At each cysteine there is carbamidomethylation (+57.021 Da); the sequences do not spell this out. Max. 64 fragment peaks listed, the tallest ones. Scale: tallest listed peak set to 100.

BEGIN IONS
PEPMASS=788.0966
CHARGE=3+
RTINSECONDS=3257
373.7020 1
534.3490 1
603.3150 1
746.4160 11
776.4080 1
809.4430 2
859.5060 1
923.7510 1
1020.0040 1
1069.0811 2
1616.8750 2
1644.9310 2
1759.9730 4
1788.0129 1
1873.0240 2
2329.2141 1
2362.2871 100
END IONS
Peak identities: 534.3490 -> y4 | 603.3150 -> b6 | 746.4160 -> y6 | 859.5060 -> y7 | 1616.8750 -> b15 | 1644.9310 -> y14 | 1759.9730 -> y15 | 1873.0240 -> y16 | 2362.2871 -> precursor
ID: GAVDFLDKPVAFDKIPDVFLR
P(correct): 90%
PTMs: none; Precursor mass error: -2.2 ppm; Share of listed intensity explained: 91%; Cleavages seen: 6 of 20; Species: Flavobacterium johnsoniae; Observed mass: 2361.268 Da

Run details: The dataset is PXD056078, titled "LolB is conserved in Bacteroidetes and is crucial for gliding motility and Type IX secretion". Sample organism: Flavobacterium johnsoniae. Digestion of the proteins employed trypsin. These spectra were measured on timsTOF Pro.